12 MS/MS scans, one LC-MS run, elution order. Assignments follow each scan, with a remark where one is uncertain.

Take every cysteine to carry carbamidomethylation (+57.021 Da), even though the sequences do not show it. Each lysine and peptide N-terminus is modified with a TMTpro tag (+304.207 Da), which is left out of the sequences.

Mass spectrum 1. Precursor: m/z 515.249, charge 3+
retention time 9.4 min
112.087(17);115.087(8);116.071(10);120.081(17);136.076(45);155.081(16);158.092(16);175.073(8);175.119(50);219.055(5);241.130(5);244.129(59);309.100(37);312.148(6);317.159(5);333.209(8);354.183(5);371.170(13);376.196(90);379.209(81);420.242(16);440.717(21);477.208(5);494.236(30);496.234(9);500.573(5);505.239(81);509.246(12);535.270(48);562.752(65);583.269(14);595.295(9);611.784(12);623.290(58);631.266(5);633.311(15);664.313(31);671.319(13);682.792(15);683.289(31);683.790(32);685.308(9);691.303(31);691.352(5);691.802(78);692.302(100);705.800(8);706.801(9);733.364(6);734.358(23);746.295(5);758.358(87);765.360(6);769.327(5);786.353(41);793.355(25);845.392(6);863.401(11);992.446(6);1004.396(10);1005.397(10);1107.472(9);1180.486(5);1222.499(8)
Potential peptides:
#1 DDEETRDGFR	near certain, 99%
PTMs: only the fixed ones | Intensity explained: 47% | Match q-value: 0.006 | Peptide ends: one end was not made by the enzyme
Ions assigned:
| m/z | ion |
|---|---|
| 112.087 | immonium R-NH3 |
| 120.081 | immonium F |
| 158.092 | y1-NH3 |
| 175.119 | y1 |
| 317.159 | y5-NH3 2+ |
| 376.196 | y6 2+ |
| 379.209 | y3 |
| 420.242 | b1 |
| 440.717 | y7 2+ |
| 477.208 | y4-NH3 |
| 494.236 | y4 |
| 496.234 | y8-H2O 2+ |
| 505.239 | y8 2+ |
| 509.246 | prec-H2O 3+ |
| 535.270 | b2 |
| 562.752 | y9 2+ |
| 583.269 | b7 2+ |
| 611.784 | b8 2+ |
| 633.311 | y5-NH3 |
| 664.313 | b3 |
| 685.308 | b9 2+ |
| 734.358 | y6-NH3 |
| 765.360 | a4 |
| 793.355 | b4 |
| 863.401 | y7-NH3 |
| 992.446 | y8-NH3 |
| 1107.472 | y9-NH3 |

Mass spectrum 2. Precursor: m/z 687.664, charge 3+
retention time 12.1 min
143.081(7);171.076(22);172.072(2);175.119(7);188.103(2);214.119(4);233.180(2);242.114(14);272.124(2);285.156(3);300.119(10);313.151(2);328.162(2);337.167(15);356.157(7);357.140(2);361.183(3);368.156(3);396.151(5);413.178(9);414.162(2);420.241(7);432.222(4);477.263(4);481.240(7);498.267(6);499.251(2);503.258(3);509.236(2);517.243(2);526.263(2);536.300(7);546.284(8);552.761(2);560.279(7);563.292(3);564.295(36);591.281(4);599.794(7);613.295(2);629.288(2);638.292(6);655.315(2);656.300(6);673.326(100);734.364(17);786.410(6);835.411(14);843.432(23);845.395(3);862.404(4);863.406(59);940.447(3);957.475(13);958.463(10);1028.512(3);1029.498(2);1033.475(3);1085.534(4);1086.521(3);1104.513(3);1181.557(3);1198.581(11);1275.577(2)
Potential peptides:
#1 DGSP(+15.99)GEP(+15.99)GANGLP(+15.99)GAAGER	likely, 75%
Ions assigned:
| m/z | ion |
|---|---|
| 143.081 | int. AA |
| 171.076 | int. P(+15.99)G |
| 172.072 | int. NG |
| 175.119 | y1 |
| 242.114 | int. P(+15.99)GA |
| 285.156 | int. NGL |
| 300.119 | int. P(+15.99)GE |
| 313.151 | int. P(+15.99)GAA |
| 328.162 | y7-H2O 2+ |
| 337.167 | y7 2+ |
| 356.157 | int. P(+15.99)GAN |
| 357.140 | int. GEP(+15.99)G |
| 361.183 | y3 |
| 413.178 | int. P(+15.99)GANG |
| 420.241 | b1 |
| 432.222 | y4 |
| 477.263 | b2 |
| 503.258 | y5 |
| 526.263 | int. P(+15.99)GANGL |
| 536.300 | a3 |
| 546.284 | b3-H2O |
| 560.279 | y6 |
| 564.295 | b3 |
| 591.281 | y13-NH3 2+ |
| 599.794 | y13 2+ |
| 655.315 | y7-H2O |
| 656.300 | y7-NH3 |
| 673.326 | y7 |
| 734.364 | b5 |
| 786.410 | y8 |
| 835.411 | a6 |
| 843.432 | y9 |
| 845.395 | b6-H2O |
| 863.406 | b6 |
| 940.447 | y10-NH3 |
| 957.475 | y10 |
| 1028.512 | y11 |
| 1033.475 | b8 |
| 1085.534 | y12 |
| 1104.513 | b9 |
| 1181.557 | y13-NH3 |
| 1198.581 | y13 |
| 1275.577 | b11 |

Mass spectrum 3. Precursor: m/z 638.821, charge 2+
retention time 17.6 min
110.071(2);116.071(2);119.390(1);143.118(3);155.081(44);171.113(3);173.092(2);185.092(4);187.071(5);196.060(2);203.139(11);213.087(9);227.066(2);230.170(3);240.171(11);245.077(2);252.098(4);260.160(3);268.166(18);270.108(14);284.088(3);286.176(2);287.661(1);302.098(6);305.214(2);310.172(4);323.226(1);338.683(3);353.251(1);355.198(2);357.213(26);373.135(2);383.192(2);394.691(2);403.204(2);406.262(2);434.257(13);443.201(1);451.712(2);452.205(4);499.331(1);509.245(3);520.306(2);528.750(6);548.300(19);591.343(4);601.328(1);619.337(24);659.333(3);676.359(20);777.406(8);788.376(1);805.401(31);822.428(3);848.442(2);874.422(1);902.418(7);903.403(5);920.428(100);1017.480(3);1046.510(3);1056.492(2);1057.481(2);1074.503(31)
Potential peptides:
#1 ENAGEDPGLA	near certain, 99%
PTMs: only the fixed ones | Intensity explained: 86% | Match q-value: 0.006 | Peptide ends: one end was not made by the enzyme
Ions assigned:
| m/z | ion |
|---|---|
| 143.118 | int. GL-CO |
| 155.081 | int. PG |
| 171.113 | int. GL |
| 185.092 | int. DP-CO |
| 187.071 | int. GE |
| 203.139 | y2 |
| 213.087 | int. DP |
| 227.066 | int. ED-H2O |
| 245.077 | int. ED |
| 260.160 | y3 |
| 268.166 | int. PGL |
| 270.108 | int. DPG |
| 284.088 | int. GED-H2O |
| 302.098 | int. GED |
| 305.214 | tag ion |
| 357.213 | y4 |
| 373.135 | int. AGED |
| 383.192 | int. DPGL |
| 406.262 | a1 |
| 434.257 | b1 |
| 520.306 | a2 |
| 548.300 | b2 |
| 591.343 | a3 |
| 601.328 | b3-H2O |
| 619.337 | b3 |
| 659.333 | b4-NH3 |
| 676.359 | b4 |
| 777.406 | a5 |
| 788.376 | b5-NH3 |
| 805.401 | b5 |
| 902.418 | b6-H2O |
| 903.403 | b6-NH3 |
| 920.428 | b6 |
| 1017.480 | b7 |
| 1046.510 | a8 |
| 1056.492 | b8-H2O |
| 1057.481 | b8-NH3 |
| 1074.503 | b8 |

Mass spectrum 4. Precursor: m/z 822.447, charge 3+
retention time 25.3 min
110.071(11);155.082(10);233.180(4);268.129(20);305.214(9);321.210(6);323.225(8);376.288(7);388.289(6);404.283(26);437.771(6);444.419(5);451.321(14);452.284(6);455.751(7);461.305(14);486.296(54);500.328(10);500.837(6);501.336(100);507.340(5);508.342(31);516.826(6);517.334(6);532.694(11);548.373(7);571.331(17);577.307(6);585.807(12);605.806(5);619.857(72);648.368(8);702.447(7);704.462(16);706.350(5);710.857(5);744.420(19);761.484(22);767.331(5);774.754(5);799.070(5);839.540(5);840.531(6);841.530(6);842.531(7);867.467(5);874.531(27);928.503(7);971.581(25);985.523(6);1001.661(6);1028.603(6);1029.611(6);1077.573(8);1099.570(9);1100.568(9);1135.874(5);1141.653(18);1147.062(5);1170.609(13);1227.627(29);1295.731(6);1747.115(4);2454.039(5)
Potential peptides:
#1 VGP(+15.99)P(+15.99)GPSGNAGPP(+15.99)GPP(+15.99)GPVGK	likely, 70%
Ions assigned:
| m/z | ion |
|---|---|
| 155.082 | int. GP |
| 268.129 | int. P(+15.99)GP |
| 305.214 | tag ion |
| 376.288 | a1 |
| 404.283 | b1 |
| 437.771 | y6 2+ |
| 451.321 | y1 |
| 461.305 | b2 |
| 486.296 | y7 2+ |
| 508.342 | y2 |
| 571.331 | y9 2+ |
| 619.857 | y10 2+ |
| 648.368 | y11 2+ |
| 704.462 | y4 |
| 744.420 | b5 |
| 761.484 | y5 |
| 874.531 | y6 |
| 928.503 | b7 |
| 971.581 | y7 |
| 985.523 | b8 |
| 1028.603 | y8 |
| 1029.611 | y8 13C |
| 1099.570 | b9 |
| 1100.568 | b9 13C |
| 1141.653 | y9 |
| 1170.609 | b10 |
| 1227.627 | b11 |
| 1295.731 | y11 |

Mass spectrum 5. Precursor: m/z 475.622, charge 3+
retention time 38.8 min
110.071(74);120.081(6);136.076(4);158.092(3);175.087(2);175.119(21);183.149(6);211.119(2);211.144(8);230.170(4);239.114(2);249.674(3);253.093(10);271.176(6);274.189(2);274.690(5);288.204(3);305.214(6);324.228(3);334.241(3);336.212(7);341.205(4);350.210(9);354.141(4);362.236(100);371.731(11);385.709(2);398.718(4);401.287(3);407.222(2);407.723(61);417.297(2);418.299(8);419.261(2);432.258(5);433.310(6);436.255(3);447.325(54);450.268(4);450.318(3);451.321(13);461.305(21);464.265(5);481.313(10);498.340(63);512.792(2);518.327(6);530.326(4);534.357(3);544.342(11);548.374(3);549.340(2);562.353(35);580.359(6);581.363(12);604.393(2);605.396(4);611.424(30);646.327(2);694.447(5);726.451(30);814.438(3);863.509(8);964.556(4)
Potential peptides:
#1 GVTHN(+0.98)IPLLR	near certain, 99%
PTMs: deamidation on N5 | Intensity explained: 76%
Ions assigned:
| m/z | ion |
|---|---|
| 110.071 | immonium H |
| 158.092 | y1-NH3 |
| 175.119 | y1 |
| 183.149 | int. IP-CO |
| 211.119 | int. TH-CO |
| 211.144 | int. IP |
| 239.114 | int. TH |
| 249.674 | y4 2+ |
| 253.093 | int. HN(+0.98) |
| 271.176 | y2-NH3 |
| 288.204 | y2 |
| 305.214 | tag ion |
| 324.228 | int. IPL |
| 334.241 | a1 |
| 341.205 | b4-H2O 2+ |
| 350.210 | b4 2+ |
| 354.141 | int. THN(+0.98) |
| 362.236 | b1 |
| 398.718 | b5-H2O 2+ |
| 401.287 | y3 |
| 407.723 | b5 2+ |
| 432.258 | y7 2+ |
| 433.310 | a2 |
| 461.305 | b2 |
| 464.265 | b6 2+ |
| 481.313 | y4-NH3 |
| 498.340 | y4 |
| 512.792 | b7 2+ |
| 534.357 | a3 |
| 544.342 | b3-H2O |
| 562.353 | b3 |
| 611.424 | y5 |
| 726.451 | y6 |
| 814.438 | b5 |
| 863.509 | y7 |
| 964.556 | y8 |

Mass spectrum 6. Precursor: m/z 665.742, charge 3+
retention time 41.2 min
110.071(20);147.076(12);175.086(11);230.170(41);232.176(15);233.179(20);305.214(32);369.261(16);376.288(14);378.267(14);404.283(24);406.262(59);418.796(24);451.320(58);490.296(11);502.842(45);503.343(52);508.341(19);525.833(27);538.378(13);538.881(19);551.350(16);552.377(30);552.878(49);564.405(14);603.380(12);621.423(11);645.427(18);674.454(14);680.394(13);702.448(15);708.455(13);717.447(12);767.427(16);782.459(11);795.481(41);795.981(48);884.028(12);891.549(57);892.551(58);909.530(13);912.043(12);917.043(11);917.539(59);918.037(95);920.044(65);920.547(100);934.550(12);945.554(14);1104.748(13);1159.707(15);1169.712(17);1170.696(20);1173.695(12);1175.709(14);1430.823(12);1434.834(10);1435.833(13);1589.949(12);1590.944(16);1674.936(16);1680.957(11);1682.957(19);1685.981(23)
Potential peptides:
#1 TPTLVEVSRSLGK	near certain, 99%
PTMs: only the fixed ones | Intensity explained: 23% | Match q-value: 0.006 | Peptide ends: one end was not made by the enzyme
Ions assigned:
| m/z | ion |
|---|---|
| 305.214 | tag ion |
| 378.267 | a1 |
| 406.262 | b1 |
| 451.320 | y1 |
| 508.341 | y2 |
| 525.833 | y7 2+ |
| 621.423 | y3 |
| 708.455 | y4 |
| 717.447 | b4 |
| 795.481 | y12 2+ |
| 795.981 | y12 2+ 13C |
| 945.554 | b6 |
| 1589.949 | y12 |
| 1590.944 | y12 13C |

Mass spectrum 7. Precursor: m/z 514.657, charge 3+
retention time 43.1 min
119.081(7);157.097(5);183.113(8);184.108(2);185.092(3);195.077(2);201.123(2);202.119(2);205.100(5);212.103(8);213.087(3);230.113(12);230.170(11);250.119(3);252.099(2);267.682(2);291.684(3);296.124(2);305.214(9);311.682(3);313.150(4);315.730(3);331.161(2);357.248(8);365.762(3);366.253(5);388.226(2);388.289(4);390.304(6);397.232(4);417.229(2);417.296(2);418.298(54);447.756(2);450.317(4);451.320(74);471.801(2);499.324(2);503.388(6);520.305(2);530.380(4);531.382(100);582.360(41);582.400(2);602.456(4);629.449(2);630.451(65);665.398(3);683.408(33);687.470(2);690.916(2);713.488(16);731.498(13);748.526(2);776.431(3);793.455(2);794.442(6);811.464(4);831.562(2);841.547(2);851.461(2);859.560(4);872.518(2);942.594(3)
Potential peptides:
#1 LIVTQTMK	near certain, 99%
PTMs: only the fixed ones | Intensity explained: 82% | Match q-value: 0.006 | Peptide ends: one end was not made by the enzyme
Ions assigned:
| m/z | ion |
|---|---|
| 183.113 | int. VT-H2O |
| 201.123 | int. VT |
| 202.119 | int. TQ-CO |
| 212.103 | int. TQ-H2O |
| 230.113 | int. TQ |
| 291.684 | y2 2+ |
| 305.214 | tag ion |
| 313.150 | int. TQT-H2O |
| 331.161 | int. TQT |
| 390.304 | a1 |
| 397.232 | y4-H2O 2+ |
| 418.298 | b1 |
| 447.756 | y5-H2O 2+ |
| 451.320 | y1 |
| 503.388 | a2 |
| 531.382 | b2 |
| 582.360 | y2 |
| 602.456 | a3 |
| 630.451 | b3 |
| 665.398 | y3-H2O |
| 683.408 | y3 |
| 713.488 | b4-H2O |
| 731.498 | b4 |
| 793.455 | y4-H2O |
| 794.442 | y4-NH3 |
| 811.464 | y4 |
| 831.562 | a5 |
| 841.547 | b5-H2O |
| 859.560 | b5 |
| 942.594 | b6-H2O |

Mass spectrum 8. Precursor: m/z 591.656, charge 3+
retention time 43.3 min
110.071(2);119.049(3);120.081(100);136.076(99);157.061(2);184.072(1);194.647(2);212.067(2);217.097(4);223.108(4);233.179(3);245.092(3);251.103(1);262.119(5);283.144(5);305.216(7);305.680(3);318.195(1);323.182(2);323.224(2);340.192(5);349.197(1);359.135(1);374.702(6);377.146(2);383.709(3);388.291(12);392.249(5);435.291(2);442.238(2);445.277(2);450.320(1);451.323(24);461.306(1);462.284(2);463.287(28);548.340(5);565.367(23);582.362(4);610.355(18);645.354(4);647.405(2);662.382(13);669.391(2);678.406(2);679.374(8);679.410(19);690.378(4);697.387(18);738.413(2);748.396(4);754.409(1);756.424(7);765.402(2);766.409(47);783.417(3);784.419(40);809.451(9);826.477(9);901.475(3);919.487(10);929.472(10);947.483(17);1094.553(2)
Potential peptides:
#1 SAFSSYFNNK	near certain, 99%
PTMs: only the fixed ones | Intensity explained: 84% | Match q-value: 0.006 | Peptide ends: one end was not made by the enzyme
Ions assigned:
| m/z | ion |
|---|---|
| 120.081 | immonium F |
| 136.076 | immonium Y |
| 223.108 | int. SY-CO |
| 251.103 | int. SY |
| 262.119 | int. FN |
| 305.216 | tag ion |
| 392.249 | b1 |
| 435.291 | a2 |
| 445.277 | b2-H2O |
| 451.323 | y1 |
| 463.287 | b2 |
| 548.340 | y2-NH3 |
| 565.367 | y2 |
| 582.362 | a3 |
| 610.355 | b3 |
| 662.382 | y3-NH3 |
| 669.391 | a4 |
| 679.374 | b4-H2O |
| 679.410 | y3 |
| 697.387 | b4 |
| 756.424 | a5 |
| 766.409 | b5-H2O |
| 784.419 | b5 |
| 809.451 | y4-NH3 |
| 826.477 | y4 |
| 919.487 | a6 |
| 929.472 | b6-H2O |
| 947.483 | b6 |
| 1094.553 | b7 |

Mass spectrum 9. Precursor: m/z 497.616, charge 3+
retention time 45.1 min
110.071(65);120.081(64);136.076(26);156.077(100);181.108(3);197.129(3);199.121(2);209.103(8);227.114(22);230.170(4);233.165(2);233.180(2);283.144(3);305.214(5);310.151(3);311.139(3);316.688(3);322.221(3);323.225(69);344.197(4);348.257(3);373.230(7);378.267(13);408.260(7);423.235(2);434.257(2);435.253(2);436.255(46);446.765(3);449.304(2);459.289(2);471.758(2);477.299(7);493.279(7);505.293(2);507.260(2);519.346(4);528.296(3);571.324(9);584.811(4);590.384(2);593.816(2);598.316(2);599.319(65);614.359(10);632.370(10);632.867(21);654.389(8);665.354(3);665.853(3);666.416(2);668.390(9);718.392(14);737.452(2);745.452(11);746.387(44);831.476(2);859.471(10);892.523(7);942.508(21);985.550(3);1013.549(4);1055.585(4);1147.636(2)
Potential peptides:
#1 MLPVPPPEVHA	very likely, 95%
PTMs: only the fixed ones | Intensity explained: 31% | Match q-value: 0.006 | Peptide ends: one end was not made by the enzyme
Ions assigned:
| m/z | ion |
|---|---|
| 110.071 | immonium H |
| 209.103 | y2-H2O |
| 227.114 | y2 |
| 305.214 | tag ion |
| 408.260 | a1 |
| 423.235 | y8 2+ |
| 436.255 | b1 |
| 471.758 | y9 2+ |
| 528.296 | y10 2+ |
| 745.452 | b4 |
| 746.387 | y7 |
| 942.508 | y9 |
| 1055.585 | y10 |
| 1147.636 | b8-H2O |

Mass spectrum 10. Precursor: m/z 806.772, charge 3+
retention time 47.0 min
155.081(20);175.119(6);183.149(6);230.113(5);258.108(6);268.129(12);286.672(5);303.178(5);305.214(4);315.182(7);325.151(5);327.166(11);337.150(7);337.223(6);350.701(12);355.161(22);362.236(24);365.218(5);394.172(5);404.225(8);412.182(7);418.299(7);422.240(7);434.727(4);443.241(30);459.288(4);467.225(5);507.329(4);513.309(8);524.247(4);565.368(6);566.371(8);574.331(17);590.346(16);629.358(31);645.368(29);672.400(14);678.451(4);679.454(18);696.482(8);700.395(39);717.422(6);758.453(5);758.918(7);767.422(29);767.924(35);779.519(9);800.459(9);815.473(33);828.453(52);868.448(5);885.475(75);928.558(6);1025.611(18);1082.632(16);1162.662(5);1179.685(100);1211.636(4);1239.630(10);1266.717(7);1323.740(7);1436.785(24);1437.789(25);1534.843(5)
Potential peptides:
#1 GPP(+15.99)GAQGPP(+15.99)GSPGPLGIAGLTGAR	likely, 75%
Ions assigned:
| m/z | ion |
|---|---|
| 155.081 | int. GP |
| 175.119 | y1 |
| 230.113 | int. TGA |
| 258.108 | int. P(+15.99)GS |
| 268.129 | int. PP(+15.99)G |
| 303.178 | y3 |
| 305.214 | tag ion |
| 325.151 | int. GPP(+15.99)G |
| 355.161 | int. PP(+15.99)GS |
| 362.236 | b1 |
| 365.218 | int. PGPL |
| 404.225 | y4 |
| 412.182 | int. P(+15.99)GSPG |
| 422.240 | int. PGPLG |
| 459.288 | b2 |
| 467.225 | int. PP(+15.99)GAQ |
| 513.309 | y11 2+ |
| 524.247 | int. PP(+15.99)GAQG |
| 574.331 | y6 |
| 590.346 | y13 2+ |
| 629.358 | b4 |
| 645.368 | y7 |
| 672.400 | a5 |
| 700.395 | b5 |
| 758.453 | y8 |
| 767.422 | y17 2+ |
| 767.924 | y17 2+ 13C |
| 800.459 | a6 |
| 815.473 | y9 |
| 828.453 | b6 |
| 868.448 | b7-NH3 |
| 885.475 | b7 |
| 928.558 | y10 |
| 1025.611 | y11 |
| 1082.632 | y12 |
| 1162.662 | y13-NH3 |
| 1179.685 | y13 |
| 1211.636 | a11 |
| 1239.630 | b11 |
| 1266.717 | y14 |
| 1323.740 | y15 |
| 1436.785 | y16 |
| 1437.789 | y16 13C |

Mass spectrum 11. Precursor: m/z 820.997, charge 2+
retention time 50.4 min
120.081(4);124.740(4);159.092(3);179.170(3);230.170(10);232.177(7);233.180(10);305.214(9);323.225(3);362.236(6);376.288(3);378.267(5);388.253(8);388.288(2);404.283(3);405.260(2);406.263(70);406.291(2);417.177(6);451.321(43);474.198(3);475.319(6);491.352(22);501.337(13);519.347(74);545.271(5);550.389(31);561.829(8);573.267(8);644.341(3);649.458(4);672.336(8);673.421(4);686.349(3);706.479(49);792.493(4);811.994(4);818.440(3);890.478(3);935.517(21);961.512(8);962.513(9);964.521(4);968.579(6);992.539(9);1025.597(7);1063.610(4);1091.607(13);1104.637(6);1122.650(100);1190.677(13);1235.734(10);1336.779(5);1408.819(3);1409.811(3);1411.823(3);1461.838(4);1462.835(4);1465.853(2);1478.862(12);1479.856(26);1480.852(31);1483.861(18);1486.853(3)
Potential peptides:
#1 TIPGFDGVVK	near certain, 99%
PTMs: only the fixed ones | Intensity explained: 70% | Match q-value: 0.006 | Peptide ends: one end was not made by the enzyme
Ions assigned:
| m/z | ion |
|---|---|
| 120.081 | immonium F |
| 305.214 | tag ion |
| 378.267 | a1 |
| 406.263 | b1 |
| 417.177 | int. PGFD |
| 451.321 | y1 |
| 474.198 | int. PGFDG |
| 491.352 | a2 |
| 501.337 | b2-H2O |
| 519.347 | b2 |
| 550.389 | y2 |
| 561.829 | y8 2+ |
| 573.267 | int. PGFDGV |
| 649.458 | y3 |
| 673.421 | b4 |
| 706.479 | y4 |
| 811.994 | prec-H2O 2+ |
| 935.517 | b6 |
| 968.579 | y6 |
| 992.539 | b7 |
| 1025.597 | y7 |
| 1063.610 | a8 |
| 1091.607 | b8 |
| 1104.637 | y8-H2O |
| 1122.650 | y8 |
| 1190.677 | b9 |
| 1235.734 | y9 |

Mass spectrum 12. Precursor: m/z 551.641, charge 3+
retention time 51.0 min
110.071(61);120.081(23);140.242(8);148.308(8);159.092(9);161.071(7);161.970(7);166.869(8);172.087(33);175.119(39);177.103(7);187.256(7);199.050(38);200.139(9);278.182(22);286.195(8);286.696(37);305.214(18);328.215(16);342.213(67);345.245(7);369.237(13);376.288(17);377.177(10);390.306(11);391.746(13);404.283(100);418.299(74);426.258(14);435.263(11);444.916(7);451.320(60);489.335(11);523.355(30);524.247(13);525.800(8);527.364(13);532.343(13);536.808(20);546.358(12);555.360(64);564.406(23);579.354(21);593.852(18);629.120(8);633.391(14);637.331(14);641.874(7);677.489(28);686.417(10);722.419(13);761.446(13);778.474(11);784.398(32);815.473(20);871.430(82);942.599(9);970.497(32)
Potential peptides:
#1 LHQVSFLFSDR	near certain, 99%
PTMs: only the fixed ones | Intensity explained: 47% | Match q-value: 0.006 | Peptide ends: one end was not made by the enzyme
Ions assigned:
| m/z | ion |
|---|---|
| 110.071 | immonium H |
| 120.081 | immonium F |
| 175.119 | y1 |
| 278.182 | b2 2+ |
| 305.214 | tag ion |
| 342.213 | b3 2+ |
| 377.177 | y3 |
| 390.306 | a1 |
| 391.746 | b4 2+ |
| 418.299 | b1 |
| 426.258 | b5-H2O 2+ |
| 435.263 | b5 2+ |
| 524.247 | y4 |
| 527.364 | a2 |
| 555.360 | b2 |
| 637.331 | y5 |
| 784.398 | y6 |
| 871.430 | y7 |
| 970.497 | y8 |

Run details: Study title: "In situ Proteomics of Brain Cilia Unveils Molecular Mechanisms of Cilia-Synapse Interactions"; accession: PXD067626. Source species: Mus musculus. Experimental condition: extract: streptavidin-enriched biotinylated proteins; fraction: fraction 1. Cleavage enzyme: trypsin. Method used for fragmentation: HCD.